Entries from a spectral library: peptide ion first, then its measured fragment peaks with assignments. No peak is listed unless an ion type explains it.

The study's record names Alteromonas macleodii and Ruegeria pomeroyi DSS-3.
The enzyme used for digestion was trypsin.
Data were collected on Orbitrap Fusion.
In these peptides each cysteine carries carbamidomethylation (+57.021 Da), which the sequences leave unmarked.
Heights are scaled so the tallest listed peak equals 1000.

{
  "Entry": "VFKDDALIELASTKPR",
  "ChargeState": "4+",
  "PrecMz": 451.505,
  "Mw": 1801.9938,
  "data": [[157.133, 207, "internal AL-CO"], [175.119, 182, "y1"], [185.129, 109, "internal AL"], [215.139, 671, "internal IE-CO"], [219.149, 139, "a2"], [225.123, 69, "internal IE-H2O"], [243.134, 569, "internal IE"], [255.145, 86, "y2-NH3"], [272.172, 392, "y2"], [276.170, 81, "internal FK"], [294.677, 185, "y5++"], [302.098, 219, "internal DDA"], [330.195, 262, "y6++"], [356.218, 120, "internal LIE"], [386.737, 300, "y7++"], [400.266, 159, "y3"], [415.183, 105, "internal DDAL"], [430.193, 198, "internal KDDA"], [442.253, 380, "y8-H2O++"], [501.314, 309, "y4"], [507.801, 192, "y9++"], [588.346, 829, "y5"], [659.383, 1000, "y6"], [676.329, 315, "b6"], [772.467, 509, "y7"], [789.415, 182, "b7"], [901.509, 323, "y8"]]
}
Estimated confidence: secure

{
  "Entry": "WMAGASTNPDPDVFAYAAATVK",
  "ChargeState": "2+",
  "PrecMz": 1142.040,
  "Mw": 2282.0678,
  "data": [[159.091, 232, "W immonium"], [213.087, 156, "internal PD"], [287.135, 89, "internal AGAS"], [290.132, 281, "a2"], [312.155, 145, "internal PDV"], [318.126, 180, "b2"], [331.144, 159, "internal MAGA"], [347.229, 149, "y3"], [389.162, 107, "b3"], [418.268, 163, "y4"], [489.226, 107, "a5"], [489.303, 197, "y5"], [517.222, 115, "b5"], [524.235, 135, "internal PDPDV"], [560.340, 259, "y6"], [723.405, 217, "y7"], [794.439, 143, "y8"], [802.325, 88, "b8-NH3"], [819.349, 79, "b8"], [941.505, 225, "y9"], [1040.591, 146, "y10"], [1252.655, 824, "y12"], [1367.696, 118, "y13"], [1464.733, 1000, "y14"], [1578.771, 188, "y15"], [1679.818, 117, "y16"], [1766.849, 139, "y17"]]
}
Estimated confidence: secure

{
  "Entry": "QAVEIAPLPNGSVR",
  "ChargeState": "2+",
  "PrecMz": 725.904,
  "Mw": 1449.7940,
  "data": [[171.113, 50, "internal AV"], [172.108, 121, "a2"], [175.119, 115, "y1"], [182.092, 151, "b2-H2O"], [183.074, 41, "b2-NH3"], [200.103, 220, "b2"], [229.118, 177, "internal VE"], [281.161, 88, "b3-H2O"], [282.144, 196, "b3-NH3"], [299.171, 206, "b3"], [342.204, 52, "internal VEI"], [410.203, 174, "b4-H2O"], [411.187, 177, "b4-NH3"], [413.241, 35, "internal AVEI"], [428.214, 134, "b4"], [523.288, 59, "b5-H2O"], [594.324, 53, "b6-H2O"], [612.313, 75, "y6-NH3"], [629.336, 197, "y6"], [716.896, 48, "p-H2O++"], [717.401, 50, "p-H2O++ isotope"], [822.448, 46, "y8-NH3"], [839.473, 1000, "y8"], [893.487, 36, "y9-NH3"], [910.511, 566, "y9"], [1023.594, 223, "y10"], [1152.635, 227, "y11"], [1251.705, 123, "y12"]]
}
Estimated confidence: secure